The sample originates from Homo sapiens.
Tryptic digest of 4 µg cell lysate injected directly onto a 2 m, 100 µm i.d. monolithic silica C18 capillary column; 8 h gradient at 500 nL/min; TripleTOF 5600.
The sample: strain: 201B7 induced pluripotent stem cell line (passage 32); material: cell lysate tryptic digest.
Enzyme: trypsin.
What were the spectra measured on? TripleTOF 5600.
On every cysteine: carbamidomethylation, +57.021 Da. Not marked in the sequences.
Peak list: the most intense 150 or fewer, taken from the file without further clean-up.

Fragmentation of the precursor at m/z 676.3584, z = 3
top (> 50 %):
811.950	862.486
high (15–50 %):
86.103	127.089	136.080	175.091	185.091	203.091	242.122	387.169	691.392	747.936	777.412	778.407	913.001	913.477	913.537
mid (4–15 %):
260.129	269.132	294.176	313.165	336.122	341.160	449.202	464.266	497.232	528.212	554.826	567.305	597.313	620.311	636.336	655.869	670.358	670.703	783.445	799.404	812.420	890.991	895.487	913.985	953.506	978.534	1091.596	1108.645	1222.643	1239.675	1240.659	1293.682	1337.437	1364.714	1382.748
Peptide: AMTTGAIAAMLSTILYSRR (99%)
Modifications: none | Theoretical neutral mass: 2026.0704 Da | Matched intensity: 44% | Bond coverage: 10 of 18 | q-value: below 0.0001 | Observed mass: 2026.053 Da | Residues whose order the peaks leave open: L11-R19
Explained peaks: [(811.950, "y15(2+)"), (862.486, "y16(2+)"), (691.392, "y12(2+)"), (913.001, "y17(2+)"), (387.169, "b4-H2O"), (747.936, "y13(2+)"), (175.091, "a2"), (783.445, "y14(2+)"), (1364.714, "y12-NH3"), (1222.643, "y10-NH3"), (655.869, "y11(2+)"), (1239.675, "y10"), (1108.645, "y9"), (978.534, "y18(2+)"), (1293.682, "y11-NH3"), (554.826, "y9(2+)"), (670.358, "p-H2O(3+)")]